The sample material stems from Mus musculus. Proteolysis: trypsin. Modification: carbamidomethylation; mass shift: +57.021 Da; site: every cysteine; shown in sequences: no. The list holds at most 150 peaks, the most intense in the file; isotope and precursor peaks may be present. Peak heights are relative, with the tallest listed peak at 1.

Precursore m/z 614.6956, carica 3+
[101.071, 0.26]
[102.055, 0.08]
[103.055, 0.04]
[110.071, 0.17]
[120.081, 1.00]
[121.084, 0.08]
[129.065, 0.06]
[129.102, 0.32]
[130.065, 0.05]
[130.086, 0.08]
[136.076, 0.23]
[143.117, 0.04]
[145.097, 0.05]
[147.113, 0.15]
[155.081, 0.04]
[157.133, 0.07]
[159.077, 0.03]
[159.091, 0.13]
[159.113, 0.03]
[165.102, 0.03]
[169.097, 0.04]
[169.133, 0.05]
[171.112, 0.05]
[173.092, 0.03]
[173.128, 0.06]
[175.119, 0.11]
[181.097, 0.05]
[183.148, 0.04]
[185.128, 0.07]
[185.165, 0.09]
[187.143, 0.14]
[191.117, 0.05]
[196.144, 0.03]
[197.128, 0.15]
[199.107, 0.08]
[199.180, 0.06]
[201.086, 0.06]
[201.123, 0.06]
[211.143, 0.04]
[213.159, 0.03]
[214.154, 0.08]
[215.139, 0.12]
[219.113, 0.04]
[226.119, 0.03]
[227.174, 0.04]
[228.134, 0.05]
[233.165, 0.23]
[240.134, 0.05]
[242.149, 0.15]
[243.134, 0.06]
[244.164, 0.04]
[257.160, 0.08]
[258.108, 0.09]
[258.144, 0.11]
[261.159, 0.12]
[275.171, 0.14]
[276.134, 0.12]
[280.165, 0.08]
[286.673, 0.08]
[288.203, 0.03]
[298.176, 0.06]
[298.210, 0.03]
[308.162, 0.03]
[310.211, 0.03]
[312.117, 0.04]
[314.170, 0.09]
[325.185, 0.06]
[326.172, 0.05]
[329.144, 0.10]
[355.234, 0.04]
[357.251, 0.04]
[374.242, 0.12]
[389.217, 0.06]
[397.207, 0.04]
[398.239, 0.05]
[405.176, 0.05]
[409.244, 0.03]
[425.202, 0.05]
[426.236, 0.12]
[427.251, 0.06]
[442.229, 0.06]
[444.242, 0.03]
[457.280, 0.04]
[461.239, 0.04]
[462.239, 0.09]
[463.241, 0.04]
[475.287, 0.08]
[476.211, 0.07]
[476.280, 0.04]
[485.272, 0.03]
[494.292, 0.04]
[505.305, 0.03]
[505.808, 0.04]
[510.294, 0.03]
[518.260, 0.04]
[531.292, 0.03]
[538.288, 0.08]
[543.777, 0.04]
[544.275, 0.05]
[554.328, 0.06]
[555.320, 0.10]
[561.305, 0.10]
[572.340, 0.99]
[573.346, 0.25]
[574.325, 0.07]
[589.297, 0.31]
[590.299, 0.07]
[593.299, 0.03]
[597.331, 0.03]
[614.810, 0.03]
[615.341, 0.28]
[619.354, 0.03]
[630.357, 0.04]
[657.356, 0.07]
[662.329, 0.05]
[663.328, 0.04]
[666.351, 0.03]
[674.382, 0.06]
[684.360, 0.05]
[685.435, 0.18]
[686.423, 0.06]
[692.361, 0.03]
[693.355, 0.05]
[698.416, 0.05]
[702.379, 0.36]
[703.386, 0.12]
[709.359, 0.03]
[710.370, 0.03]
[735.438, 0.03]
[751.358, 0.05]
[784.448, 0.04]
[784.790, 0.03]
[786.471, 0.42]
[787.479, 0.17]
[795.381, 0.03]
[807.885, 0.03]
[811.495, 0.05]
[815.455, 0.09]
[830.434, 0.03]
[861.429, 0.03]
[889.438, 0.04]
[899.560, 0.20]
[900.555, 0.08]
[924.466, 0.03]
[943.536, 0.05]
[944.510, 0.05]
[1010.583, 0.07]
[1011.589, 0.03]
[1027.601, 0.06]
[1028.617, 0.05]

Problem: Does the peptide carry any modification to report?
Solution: Negative.

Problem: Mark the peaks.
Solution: 147.113 -> y1 +K; 275.171 -> y2 +Q; 374.242 -> y3 +V; 475.287 -> y4 +T; 572.340 -> y5 +P; 286.673 -> y5(2+); 786.471 -> y7 +TL; 899.560 -> y8 +I; 1027.601 -> y9 +Q; 261.159 -> b2 +IF; 389.217 -> b3 +Q; 518.260 -> b4 +E; 589.297 -> b5 +A; 702.379 -> b6 +L; 815.455 -> b7 +I; 943.536 -> b8 +Q; 129.102 -> y1-H2O; 130.086 -> y1-NH3; 257.160 -> y2-H2O; 258.144 -> y2-NH3; 457.280 -> y4-H2O; 554.328 -> y5-H2O; 555.320 -> y5-NH3; 1010.583 -> y9-NH3; 505.305 -> y9-H2O(2+); 684.360 -> b6-H2O; 233.165 -> a2; 561.305 -> a5; 674.382 -> a6; 157.133 -> int AL-CO; 171.112 -> int PT-CO; 173.092 -> int EA-CO; 173.128 -> int TV-CO; 181.097 -> int PT-H2O; 183.148 -> int LP-CO; 185.128 -> int AL; 187.143 -> int IT-CO; 197.128 -> int IT-H2O; 199.107 -> int PT; 199.180 -> int LI-CO; 201.086 -> int EA; 201.123 -> int TV; 211.143 -> int LP; 214.154 -> int IQ-CO; 215.139 -> int IT; 227.174 -> int LI; 228.134 -> int VQ; 242.149 -> int IQ; 258.108 -> int QE; 276.134 -> int FQ; 280.165 -> int PTV-H2O; 298.176 -> int PTV; 298.210 -> int ALI; 314.170 -> int EAL; 329.144 -> int QEA; 355.234 -> int LIQ; 405.176 -> int FQE; 426.236 -> int PTVQ; 427.251 -> int EALI; 442.229 -> int QEAL; 476.211 -> int FQEA; 101.071 -> immonium Q; 102.055 -> immonium E; 120.081 -> immonium F; 121.084 -> immonium F 13C; 505.808 -> y9-H2O(2+) 13C; 573.346 -> y5 13C; 590.299 -> b5 13C; 703.386 -> b6 13C; 787.479 -> y7 13C; 1011.589 -> y9-NH3 13C

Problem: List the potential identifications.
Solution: {"IFQEALIQITLPTVQK": "confident"}

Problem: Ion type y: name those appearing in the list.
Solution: y1, y2, y3, y4, y5, y7, y8 and y9.

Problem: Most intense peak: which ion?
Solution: mz=120.081; ion=immonium F; description=the immonium ion of phenylalanine